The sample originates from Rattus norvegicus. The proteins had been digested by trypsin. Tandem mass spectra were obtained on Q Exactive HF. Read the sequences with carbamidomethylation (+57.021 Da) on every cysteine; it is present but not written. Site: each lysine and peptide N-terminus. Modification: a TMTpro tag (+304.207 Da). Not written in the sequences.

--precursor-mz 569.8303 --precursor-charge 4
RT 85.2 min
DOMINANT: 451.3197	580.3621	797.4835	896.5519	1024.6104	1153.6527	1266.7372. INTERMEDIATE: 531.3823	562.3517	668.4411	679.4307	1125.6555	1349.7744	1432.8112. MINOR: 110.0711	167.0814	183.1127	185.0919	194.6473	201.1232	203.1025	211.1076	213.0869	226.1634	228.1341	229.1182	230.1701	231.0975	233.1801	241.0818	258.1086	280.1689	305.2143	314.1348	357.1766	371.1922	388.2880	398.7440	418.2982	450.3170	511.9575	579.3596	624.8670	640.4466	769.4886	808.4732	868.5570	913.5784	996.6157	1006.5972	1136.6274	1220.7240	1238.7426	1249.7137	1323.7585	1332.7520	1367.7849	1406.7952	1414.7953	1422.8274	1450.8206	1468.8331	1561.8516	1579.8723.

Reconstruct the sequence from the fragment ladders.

The precursor sits at m/z 569.8303 with charge 4+, so the neutral mass is 2275.292 Da.

y series | from C-terminus | start H2O + H+ (19.018):
y1 451.3197: +432.3019 = K(+304.21)
y2 580.3621: +129.0424 = E
y3 679.4307: +99.0686 = V
y4 808.4732: +129.0425 = E
Delta (MH+ - last y): 1467.83 = an unread stretch

b series, reading in from the N-terminus, initial value a proton (1.007):
b1 418.2982: +417.2909 = L/I with the terminal +304.21
b2 531.3823: +113.0841 = L/I
b3 668.4411: +137.0588 = H
b4 797.4835: +129.0424 = E
b5 896.5519: +99.0684 = V
b6 1024.6104: +128.0585 = Q
b7 1153.6527: +129.0423 = E
b8 1266.7372: +113.0845 = L/I
b9 1367.7849: +101.0477 = T
b10 1468.8331: +101.0482 = T

matched_peptide = LLHEVQELTTEVEK; calculated_mass = 2275.292 Da. Note that the steps do not separate L from I.

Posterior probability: 99%
Peak identities: y1 at 451.32 | y1 2+ at 226.16 | y2 at 580.36 | y3 at 679.43 | y4 at 808.47 | b1 at 418.30 | b2 at 531.38 | b3 at 668.44 | b4 at 797.48 | b5 at 896.55 | b6 at 1024.61 | b7 at 1153.65 | b8 at 1266.74 | b9 at 1367.78 | b10 at 1468.83 | y2-H2O at 562.35 | b6-H2O at 1006.60 | b7-NH3 at 1136.63 | b8-NH3 at 1249.71 | b8-H2O 2+ at 624.87 | b9-H2O at 1349.77 | b10-H2O at 1450.82 | b11-H2O at 1579.87 | a3 at 640.45 | a4 at 769.49 | a5 at 868.56 | a6 at 996.62 | a7 at 1125.66 | a8 at 1238.74 | int(TT-H2O) at 185.09 | int(EV-CO) at 201.12 | int(TT) at 203.10 | int(EV-H2O) at 211.11 | int(TE-H2O) at 213.09 | int(VQ) at 228.13 | int(EV) at 229.12 | int(TE) at 231.10 | int(QE) at 258.11 | int(EVQ) at 357.18 | int(QEL) at 371.19 | immonium H at 110.07 | whole tag at 305.21